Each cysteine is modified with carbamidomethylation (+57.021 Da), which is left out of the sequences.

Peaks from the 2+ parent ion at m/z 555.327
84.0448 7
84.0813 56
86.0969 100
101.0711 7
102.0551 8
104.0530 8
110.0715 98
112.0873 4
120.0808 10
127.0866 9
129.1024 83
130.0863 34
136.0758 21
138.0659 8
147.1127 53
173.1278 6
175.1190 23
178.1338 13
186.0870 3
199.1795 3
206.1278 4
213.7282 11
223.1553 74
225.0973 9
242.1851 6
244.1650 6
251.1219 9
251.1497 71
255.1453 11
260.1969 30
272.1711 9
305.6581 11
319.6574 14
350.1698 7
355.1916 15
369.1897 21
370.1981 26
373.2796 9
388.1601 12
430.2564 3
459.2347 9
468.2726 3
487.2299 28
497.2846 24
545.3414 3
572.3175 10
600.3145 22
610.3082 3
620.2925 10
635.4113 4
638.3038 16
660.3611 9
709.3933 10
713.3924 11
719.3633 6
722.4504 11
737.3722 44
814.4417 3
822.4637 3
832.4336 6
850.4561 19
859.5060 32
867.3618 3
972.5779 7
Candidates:
* HLHSYVILK	near certain
Theoretical neutral mass: 1108.6393 Da
Explained intensity: 75%
Cleavages seen: 8 of 8
Organism: Dreissena polymorpha
Assigned peaks: y1 +K at 147.11; y2 +L at 260.20; y3 +I at 373.28; y5 +YV at 635.41; y6 +S at 722.45; y7 +H at 859.51; y7 2+ at 430.26; y8 +L at 972.58; b2 +HL at 251.15; b5 +HSY at 638.30; b5 2+ at 319.66; b6 +V at 737.37; b6 2+ at 369.19; b7 +I at 850.46; y1-H2O at 129.10; y1-NH3 at 130.09; y2-H2O at 242.19; b3-H2O at 370.20; b5-H2O at 620.29; b6-H2O at 719.36; a2 at 223.16; a5 at 610.31; a7 at 822.46; internal-HS at 225.10; internal-SYV at 350.17; internal-HSY at 388.16; internal-HSYV at 487.23; imm. K-NH3 at 84.08; imm. L/I at 86.10; imm. H at 110.07; imm. Y at 136.08

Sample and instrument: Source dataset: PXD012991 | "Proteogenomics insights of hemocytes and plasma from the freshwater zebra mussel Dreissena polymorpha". The sample derives from Dreissena polymorpha. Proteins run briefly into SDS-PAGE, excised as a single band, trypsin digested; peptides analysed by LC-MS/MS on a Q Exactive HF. The peptides come from proteins digested with trypsin.